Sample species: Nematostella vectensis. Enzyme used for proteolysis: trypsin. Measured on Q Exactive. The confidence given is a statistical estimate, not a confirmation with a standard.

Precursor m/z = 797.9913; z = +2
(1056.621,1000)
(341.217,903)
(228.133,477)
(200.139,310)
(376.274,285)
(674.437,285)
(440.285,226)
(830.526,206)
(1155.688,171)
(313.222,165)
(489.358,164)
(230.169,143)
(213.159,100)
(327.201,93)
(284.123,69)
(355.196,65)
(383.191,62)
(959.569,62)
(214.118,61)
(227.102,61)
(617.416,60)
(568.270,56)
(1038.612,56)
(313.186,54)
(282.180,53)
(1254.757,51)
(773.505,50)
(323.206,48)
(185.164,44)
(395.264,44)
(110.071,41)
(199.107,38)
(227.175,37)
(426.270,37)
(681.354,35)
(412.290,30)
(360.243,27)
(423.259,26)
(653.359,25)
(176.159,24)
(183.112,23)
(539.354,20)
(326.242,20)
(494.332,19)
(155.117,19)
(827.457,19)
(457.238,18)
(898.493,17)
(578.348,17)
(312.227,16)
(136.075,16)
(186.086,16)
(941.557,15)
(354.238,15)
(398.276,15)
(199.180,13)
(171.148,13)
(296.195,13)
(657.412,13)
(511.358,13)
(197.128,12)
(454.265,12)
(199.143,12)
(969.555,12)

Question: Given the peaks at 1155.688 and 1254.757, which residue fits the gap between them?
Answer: Subtraction gives 99.069, which matches the residue mass of valine (V) (99.068).

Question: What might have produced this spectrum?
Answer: NLLVVPEGVGQIK(tmt)
Certainty: 99%

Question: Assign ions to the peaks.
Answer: 1056.621 [y8], 341.217 [b3], 228.133 [b2], 200.139 [a2], 376.274 [y1], 674.437 [y4], 440.285 [b4], 830.526 [y6], 1155.688 [y9], 313.222 [a3], 489.358 [y2], 230.169 [intact tag], 213.159 [internal LV], 284.123 [internal PEG], 383.191 [internal VPEG], 959.569 [y7], 214.118 [internal GVG], 227.102 [internal PE], 617.416 [y3], 568.270 [internal PEGVGQ], 1038.612 [y8-H2O], 1254.757 [y10], 773.505 [y5], 323.206 [b3-H2O], 185.164 [internal LV-CO], 199.107 [internal PE-CO], 227.175 [internal LL], 412.290 [a4], 423.259 [b4-NH3], 539.354 [b5], 326.242 [internal LLV], 578.348 [y9++], 312.227 [internal LVV], 186.086 [internal GQ], 941.557 [y7-H2O], 199.180 [internal LL-CO], 171.148 [internal VV-CO], 296.195 [internal VVP], 657.412 [y4-NH3], 511.358 [a5], 197.128 [internal VP], 199.143 [internal VV]

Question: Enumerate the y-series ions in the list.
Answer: y1, y2, y3, y4, y5, y6, y7, y8, y9 and y10.

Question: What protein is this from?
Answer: Complement component C3 (NvC3-1, B9X080), residues 920 to 932.